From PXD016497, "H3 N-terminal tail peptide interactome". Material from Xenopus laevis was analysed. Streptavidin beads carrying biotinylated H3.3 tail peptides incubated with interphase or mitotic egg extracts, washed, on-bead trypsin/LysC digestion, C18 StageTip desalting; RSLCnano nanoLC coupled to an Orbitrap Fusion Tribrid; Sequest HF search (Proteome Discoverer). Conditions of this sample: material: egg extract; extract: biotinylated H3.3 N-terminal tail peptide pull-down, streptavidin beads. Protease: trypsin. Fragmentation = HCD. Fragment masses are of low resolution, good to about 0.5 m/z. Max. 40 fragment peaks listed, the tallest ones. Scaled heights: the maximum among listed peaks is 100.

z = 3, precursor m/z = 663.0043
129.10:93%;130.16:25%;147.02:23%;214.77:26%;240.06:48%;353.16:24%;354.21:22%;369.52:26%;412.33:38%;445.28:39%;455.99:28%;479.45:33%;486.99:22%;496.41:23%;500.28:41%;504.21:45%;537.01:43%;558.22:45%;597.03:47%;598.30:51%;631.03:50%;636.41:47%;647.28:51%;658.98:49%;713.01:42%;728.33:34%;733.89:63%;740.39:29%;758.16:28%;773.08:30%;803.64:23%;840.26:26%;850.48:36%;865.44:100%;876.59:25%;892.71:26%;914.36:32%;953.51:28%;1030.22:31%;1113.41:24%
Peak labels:
mz,ion
129.10,y(1)-18
147.02,y(1)
500.28,y(5)
740.39,b(7)-18
758.16,b(7)
773.08,b(15)^2
865.44,y(17)^2
Putative peptide: KESGEVKAEEDVSVGPAQK 0.90
Formula: C83H139N23O33
Calculated monoisotopic mass: 1985.9906 Da
Mass error: +0.3 ppm
Source protein: Coatomer subunit beta (copb1.L, Q6GNR5)
Location: 495-513